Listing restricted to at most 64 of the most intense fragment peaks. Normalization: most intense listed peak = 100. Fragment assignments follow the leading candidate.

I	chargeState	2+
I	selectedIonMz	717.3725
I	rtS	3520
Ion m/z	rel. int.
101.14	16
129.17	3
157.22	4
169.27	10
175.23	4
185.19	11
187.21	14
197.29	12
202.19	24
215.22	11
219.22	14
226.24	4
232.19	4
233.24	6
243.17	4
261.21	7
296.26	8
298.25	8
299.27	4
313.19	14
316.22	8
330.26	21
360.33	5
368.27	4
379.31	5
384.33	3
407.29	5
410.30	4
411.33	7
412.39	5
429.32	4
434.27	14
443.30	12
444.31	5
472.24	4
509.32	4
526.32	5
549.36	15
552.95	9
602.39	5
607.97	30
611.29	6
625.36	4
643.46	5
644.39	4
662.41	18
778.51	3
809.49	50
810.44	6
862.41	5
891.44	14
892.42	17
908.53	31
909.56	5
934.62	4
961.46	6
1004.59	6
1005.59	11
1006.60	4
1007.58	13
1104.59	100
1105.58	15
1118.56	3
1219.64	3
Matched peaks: 175.23 [y1+ +R], 232.19 [y2+ +G], 434.27 [y4+ +TT], 549.36 [y5+ +D], 662.41 [y6+ +I], 809.49 [y7+ +F], 908.53 [y8+ +V], 1007.58 [y9+ +V], 1104.59 [y10+ +P], 552.95 [y10++], 202.19 [b2+ +SN], 330.26 [b3+ +Q], 526.32 [b5+ +PV], 625.36 [b6+ +V], 157.22 [y1-H2O+], 215.22 [y2-NH3+], 316.22 [y3-NH3+], 891.44 [y8-NH3+], 607.97 [y11-H2O++], 185.19 [b2-NH3+], 313.19 [b3-NH3+], 410.30 [b4-NH3+], 509.32 [b5-NH3+], 810.44 [y7+ isotope], 909.56 [y8+ isotope], 1105.58 [y10+ isotope]
Rank 1: SNQPVVFIDTTGR - 99%
Modified residues: none
Chemical formula: C62H100N18O21
Matched intensity: 64%
Observed mass: 1432.730 Da

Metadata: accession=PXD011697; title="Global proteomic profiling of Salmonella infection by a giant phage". Sampled organism(s): Salmonella phage SPN3US. Recorded for this sample: material: cells; medium: M9CA medium with glucose. The sample was digested using trypsin. MS used: Orbitrap Fusion Lumos. MS2 resolution: low (0.5 m/z tolerance).